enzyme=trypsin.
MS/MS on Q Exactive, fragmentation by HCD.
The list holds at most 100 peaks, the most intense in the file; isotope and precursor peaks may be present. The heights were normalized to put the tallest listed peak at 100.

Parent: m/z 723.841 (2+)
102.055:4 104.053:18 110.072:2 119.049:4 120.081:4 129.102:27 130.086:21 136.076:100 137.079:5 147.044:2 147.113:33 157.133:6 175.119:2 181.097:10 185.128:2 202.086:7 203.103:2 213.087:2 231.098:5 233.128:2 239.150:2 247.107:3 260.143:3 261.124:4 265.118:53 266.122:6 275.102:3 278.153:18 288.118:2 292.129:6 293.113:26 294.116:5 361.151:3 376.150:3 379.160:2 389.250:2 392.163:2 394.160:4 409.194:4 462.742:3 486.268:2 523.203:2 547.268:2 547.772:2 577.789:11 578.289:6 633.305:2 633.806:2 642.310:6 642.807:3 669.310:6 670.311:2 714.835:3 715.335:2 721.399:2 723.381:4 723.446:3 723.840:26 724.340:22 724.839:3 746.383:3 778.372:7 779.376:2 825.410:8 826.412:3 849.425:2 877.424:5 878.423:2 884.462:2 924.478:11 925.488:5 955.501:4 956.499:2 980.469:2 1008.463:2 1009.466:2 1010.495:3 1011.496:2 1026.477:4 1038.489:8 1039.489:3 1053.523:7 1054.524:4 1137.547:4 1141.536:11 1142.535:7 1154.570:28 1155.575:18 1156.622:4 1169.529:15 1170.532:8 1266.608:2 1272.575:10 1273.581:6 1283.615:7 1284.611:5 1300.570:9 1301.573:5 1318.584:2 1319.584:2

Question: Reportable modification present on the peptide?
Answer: No, none to report.

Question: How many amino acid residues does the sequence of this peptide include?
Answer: It has 11 residues.

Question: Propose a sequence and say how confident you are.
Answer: YETEVRPYMMK [very strong, 99%]

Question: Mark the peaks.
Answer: 102.06 immonium E, 104.05 immonium M, 129.10 y1-H2O, 130.09 y1-NH3, 136.08 immonium Y, 137.08 immonium Y+i, 147.11 y1, 203.10 internal ET-CO, 213.09 internal ET-H2O, 231.10 internal ET, 260.14 y2-H2O, 261.12 y2-NH3, 265.12 a2, 266.12 a2+i, 275.10 b2-H2O, 278.15 y2, 293.11 b2, 294.12 b2+i, 376.15 b3-H2O, 392.16 y3-NH3, 394.16 b3, 409.19 y3, 462.74 y7^2, 486.27 internal TEVR, 523.20 b4, 577.79 y9^2, 578.29 y9^2+i, 633.31 y10-H2O^2, 633.81 y10-H2O^2+i, 642.31 y10^2, 642.81 y10^2+i, 669.31 y5, 670.31 y5+i, 714.84 parent-H2O^2, 715.34 parent-H2O^2+i, 723.84 parent^2, 724.34 parent^2+i, 724.84 parent^2+2i, 778.37 b6, 779.38 b6+i, 825.41 y6, 826.41 y6+i, 924.48 y7, 925.49 y7+i, 1010.50 a8, 1011.50 a8+i, 1038.49 b8, 1039.49 b8+i, 1053.52 y8, 1054.52 y8+i, 1137.55 y9-NH3, 1141.54 a9, 1142.54 a9+i, 1154.57 y9, 1155.58 y9+i, 1169.53 b9, 1170.53 b9+i, 1272.58 a10, 1273.58 a10+i, 1283.62 y10, 1284.61 y10+i, 1300.57 b10, 1301.57 b10+i
Probable second peptide in the scan: YQSLAYNFANKK/2 at m/z 723.87, with 292.13 b2, 379.16 b3, 389.25 y3, 721.40 y6, 884.46 y7, 955.50 y8